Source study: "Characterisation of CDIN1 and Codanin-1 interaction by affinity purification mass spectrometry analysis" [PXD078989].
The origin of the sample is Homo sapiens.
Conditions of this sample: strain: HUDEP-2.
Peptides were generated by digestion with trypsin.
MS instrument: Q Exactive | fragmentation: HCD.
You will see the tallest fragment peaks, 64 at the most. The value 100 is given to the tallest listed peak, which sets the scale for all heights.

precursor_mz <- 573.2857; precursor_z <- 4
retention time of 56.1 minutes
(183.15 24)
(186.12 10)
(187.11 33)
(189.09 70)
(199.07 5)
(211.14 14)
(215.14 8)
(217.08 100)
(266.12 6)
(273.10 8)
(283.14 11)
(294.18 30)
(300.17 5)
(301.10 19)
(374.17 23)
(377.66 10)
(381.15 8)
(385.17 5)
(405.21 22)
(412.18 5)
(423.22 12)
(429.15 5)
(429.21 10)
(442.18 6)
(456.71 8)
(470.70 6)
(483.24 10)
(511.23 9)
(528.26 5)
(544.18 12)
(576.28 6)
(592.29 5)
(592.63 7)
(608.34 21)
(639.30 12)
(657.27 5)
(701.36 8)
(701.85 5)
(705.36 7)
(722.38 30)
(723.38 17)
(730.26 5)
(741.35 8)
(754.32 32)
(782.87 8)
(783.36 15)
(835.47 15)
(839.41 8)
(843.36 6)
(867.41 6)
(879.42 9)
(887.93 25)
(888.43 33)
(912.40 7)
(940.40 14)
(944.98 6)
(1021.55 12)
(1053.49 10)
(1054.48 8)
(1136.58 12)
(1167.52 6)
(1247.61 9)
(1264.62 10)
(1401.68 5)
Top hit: SVSELPIM[Dioxidation]HQDWLNGKEFK
Posterior probability: 0.90
Mods: dioxidation on M8; Chemical formula: C102H156N26O32S; Calculated monoisotopic mass: 2289.1100 Da; Precursor mass error: +1.6 ppm; Bond coverage: 13 of 18; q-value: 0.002; Residues the ladder does not order: S1-V2, S3-L5, G15-K16, F18-K19
Identified fragments:
(183.15 24) (n/a)
(186.12 10) (n/a)
(187.11 33) (b2)
(189.09 70) (n/a)
(199.07 5) (n/a)
(211.14 14) (n/a)
(215.14 8) (n/a)
(217.08 100) (n/a)
(266.12 6) (n/a)
(273.10 8) (n/a)
(283.14 11) (n/a)
(294.18 30) (y2)
(300.17 5) (internal NGK)
(301.10 19) (n/a)
(374.17 23) (internal PIM[Dioxidation])
(377.66 10) (n/a)
(381.15 8) (internal HQD)
(385.17 5) (b4-H2O)
(405.21 22) (y3-H2O)
(412.18 5) (n/a)
(423.22 12) (y3)
(429.15 5) (internal M[Dioxidation]HQ)
(429.21 10) (internal NGKE)
(442.18 6) (n/a)
(456.71 8) (n/a)
(470.70 6) (n/a)
(483.24 10) (n/a)
(511.23 9) (n/a)
(528.26 5) (n/a)
(544.18 12) (internal M[Dioxidation]HQD)
(576.28 6) (n/a)
(592.29 5) (y14^3)
(592.63 7) (y14^3 13C)
(608.34 21) (y5)
(639.30 12) (internal PIM[Dioxidation]HQ)
(657.27 5) (n/a)
(701.36 8) (y11^2)
(701.85 5) (n/a)
(705.36 7) (y6-NH3)
(722.38 30) (y6)
(723.38 17) (n/a)
(730.26 5) (n/a)
(741.35 8) (n/a)
(754.32 32) (internal PIM[Dioxidation]HQD)
(782.87 8) (y12^2)
(783.36 15) (y12^2 13C)
(835.47 15) (y7)
(839.41 8) (y13^2)
(843.36 6) (n/a)
(867.41 6) (n/a)
(879.42 9) (y14-NH3^2)
(887.93 25) (y14^2)
(888.43 33) (y14^2 13C)
(912.40 7) (n/a)
(940.40 14) (n/a)
(944.98 6) (n/a)
(1021.55 12) (y8)
(1053.49 10) (n/a)
(1054.48 8) (n/a)
(1136.58 12) (y9)
(1167.52 6) (n/a)
(1247.61 9) (y10-NH3)
(1264.62 10) (y10)
(1401.68 5) (y11)